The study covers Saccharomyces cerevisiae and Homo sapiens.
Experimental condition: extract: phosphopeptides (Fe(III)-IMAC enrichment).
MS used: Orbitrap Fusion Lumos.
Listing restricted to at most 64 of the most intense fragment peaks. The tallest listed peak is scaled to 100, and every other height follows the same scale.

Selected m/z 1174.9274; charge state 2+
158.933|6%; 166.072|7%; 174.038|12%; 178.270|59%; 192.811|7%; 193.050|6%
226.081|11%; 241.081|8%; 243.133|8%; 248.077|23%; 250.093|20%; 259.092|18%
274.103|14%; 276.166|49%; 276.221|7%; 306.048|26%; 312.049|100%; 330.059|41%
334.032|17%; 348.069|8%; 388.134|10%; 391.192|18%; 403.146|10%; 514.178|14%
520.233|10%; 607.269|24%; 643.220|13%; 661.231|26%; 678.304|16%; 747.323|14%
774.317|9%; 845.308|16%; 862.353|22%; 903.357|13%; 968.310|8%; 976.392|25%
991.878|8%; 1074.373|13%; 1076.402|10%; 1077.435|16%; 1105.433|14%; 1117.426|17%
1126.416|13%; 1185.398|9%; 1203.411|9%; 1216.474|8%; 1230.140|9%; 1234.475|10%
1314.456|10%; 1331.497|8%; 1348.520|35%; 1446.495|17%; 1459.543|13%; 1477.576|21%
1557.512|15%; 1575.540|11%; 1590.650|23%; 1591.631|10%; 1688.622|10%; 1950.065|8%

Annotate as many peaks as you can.
241.081,EE-H2O internal
243.133,EL internal
259.092,EE internal
274.103,b3
276.166,y2
388.134,EEE internal
391.192,y3
403.146,b4
514.178,b5-H2O
520.233,y4
607.269,y5
643.220,b6-H2O
661.231,b6
678.304,y6
747.323,y7-H3PO4
774.317,b7
845.308,y7
862.353,y8-H3PO4
903.357,b8
976.392,y9-H3PO4
1074.373,y9
1105.433,y10-H3PO4
1185.398,y10-H2O
1203.411,y10
1234.475,y11-H3PO4
1314.456,y11-H2O
1348.520,y12-H3PO4
1446.495,y12
1477.576,y13-H3PO4
1557.512,y13-H2O
1575.540,y13
1590.650,y14-H3PO4
1591.631,y14-H3PO4 M+1
1688.622,y14

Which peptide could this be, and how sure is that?
SGEEEELENEENDS(ph)ASEDTR
Est. probability: 98%

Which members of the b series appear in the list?
b3, b4, b6, b7 and b8.

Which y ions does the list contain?
y2, y3, y4, y5, y6, y7, y9, y10, y12, y13 and y14.